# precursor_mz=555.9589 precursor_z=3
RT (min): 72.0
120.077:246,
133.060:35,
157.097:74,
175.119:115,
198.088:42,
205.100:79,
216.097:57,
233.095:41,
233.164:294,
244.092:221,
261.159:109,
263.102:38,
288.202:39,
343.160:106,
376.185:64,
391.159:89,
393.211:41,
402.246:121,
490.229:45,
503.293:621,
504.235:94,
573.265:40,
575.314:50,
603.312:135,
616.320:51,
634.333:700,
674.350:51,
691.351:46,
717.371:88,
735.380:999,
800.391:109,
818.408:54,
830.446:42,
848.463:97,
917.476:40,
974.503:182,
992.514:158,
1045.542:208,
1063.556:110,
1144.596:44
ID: LFDQVAGSLTMTNLR
Assignment confidence: 99%
Not ruled out: none close
Mods: none | Error: -0.4 ppm | Bond coverage: 11 of 14 | Protein: Non-repetitive nucleoporin (SMACR_01145, A0A8S8ZP08) | Location: 918-932 | Taxon: Sordaria macrospora
Ion assignments:
mz,ion
175.119,y1
198.088,internal TN-H2O
205.100,internal TM-CO
216.097,internal TN
233.095,internal TM
233.164,a2
244.092,internal DQ
261.159,b2
263.102,internal FD
288.202,y2
343.160,internal DQV
376.185,b3
391.159,internal FDQ
402.246,y3
490.229,internal FDQV
503.293,y4
575.314,a5
603.312,b5
616.320,y5-H2O
634.333,y5
674.350,b6
717.371,y6-H2O
735.380,y6
800.391,b8-H2O
818.408,b8
830.446,y7-H2O
848.463,y7
974.503,y9-H2O
992.514,y9
1045.542,y10-H2O
1063.556,y10

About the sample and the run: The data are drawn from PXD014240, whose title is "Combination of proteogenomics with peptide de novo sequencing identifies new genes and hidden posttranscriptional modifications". Sample from Sordaria macrospora. Conditions of this sample: strain: R19027 (wild type); genotype: wild type; genome: PRJNA391581; material: mycelium; time: 7 days; medium: BMM liquid medium; method: trypsin digestion, pH 8. Protein digestion was performed with trypsin.